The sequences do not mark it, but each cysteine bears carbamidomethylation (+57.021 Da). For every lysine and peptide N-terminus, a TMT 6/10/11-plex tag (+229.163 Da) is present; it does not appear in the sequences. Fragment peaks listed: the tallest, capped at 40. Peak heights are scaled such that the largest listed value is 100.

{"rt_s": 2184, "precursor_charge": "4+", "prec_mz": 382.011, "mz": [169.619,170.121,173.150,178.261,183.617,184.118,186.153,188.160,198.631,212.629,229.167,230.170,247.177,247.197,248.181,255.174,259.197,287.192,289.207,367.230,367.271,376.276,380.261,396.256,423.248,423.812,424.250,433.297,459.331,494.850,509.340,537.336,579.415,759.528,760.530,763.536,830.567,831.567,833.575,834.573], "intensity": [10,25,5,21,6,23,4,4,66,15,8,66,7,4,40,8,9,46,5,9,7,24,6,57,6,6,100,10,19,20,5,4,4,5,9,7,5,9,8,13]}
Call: GHIAALKK
Reliability: 99%
Modified residues: only the fixed ones
Chemical formula: C62[13C]12H128N15[15N]3O15
Annotated peaks:
376.28 → y1
367.27 → y2²⁺
423.81 → y3²⁺
459.33 → y4²⁺
494.85 → y5²⁺
287.19 → b1
424.25 → b2
212.63 → b2²⁺
537.34 → b3
259.20 → a1
396.26 → a2
509.34 → a3
230.17 → whole tag

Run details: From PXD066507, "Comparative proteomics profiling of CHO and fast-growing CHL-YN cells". The biological material was derived from Cricetulus griseus. Sample conditions: tmt channels: CHO-K1-IgG cells, CHL-YN-IgG cells, lung tissue (triplicates); fraction: 23. Enzyme: trypsin. Measured on Orbitrap Fusion Lumos (HCD).